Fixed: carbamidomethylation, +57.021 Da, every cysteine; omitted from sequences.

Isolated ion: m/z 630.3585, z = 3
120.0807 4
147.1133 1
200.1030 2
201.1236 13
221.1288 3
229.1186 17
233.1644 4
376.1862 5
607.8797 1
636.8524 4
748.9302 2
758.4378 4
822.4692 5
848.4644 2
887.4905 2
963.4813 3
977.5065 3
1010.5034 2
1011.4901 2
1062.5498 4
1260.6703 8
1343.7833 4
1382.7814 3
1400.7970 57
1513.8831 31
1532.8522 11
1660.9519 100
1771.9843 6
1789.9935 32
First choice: VEFIGETSRQIIRNVK [0.99]
Calculated monoisotopic mass: 1888.0530 Da; Mass error: +0.3 ppm; Explained intensity: 86%; Backbone bonds with an ion: 7 of 15; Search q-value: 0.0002; Precursor neutral mass: 1888.054 Da; Order taken from the database: E6-I11, I12-V15
Assignments: 147.1133 (y1+ +K), 1343.7833 (y11+), 1400.7970 (y12+ +G), 1513.8831 (y13+ +I), 1660.9519 (y14+ +F), 1789.9935 (y15+ +E), 229.1186 (b2+ +VE), 376.1862 (b3+ +F), 1260.6703 (b11+), 1382.7814 (y12-H2O+), 748.9302 (y13-NH3++), 822.4692 (y14-NH3++), 1771.9843 (y15-H2O+), 201.1236 (a2+), 120.0807 (imm(F))

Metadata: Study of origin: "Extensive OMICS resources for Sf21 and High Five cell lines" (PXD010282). Species listed for the study: Spodoptera frugiperda and Trichoplusia ni. Experimental condition: strain: High Five; material: cells; extract: tryptic peptides, high pH reversed-phase prefractionated; method: MaxQuant Andromeda peak list, HCD FTMS. The protease used was trypsin. The peak lists were processed by MaxQuant, which moves fragments of known charge to their 1+ m/z.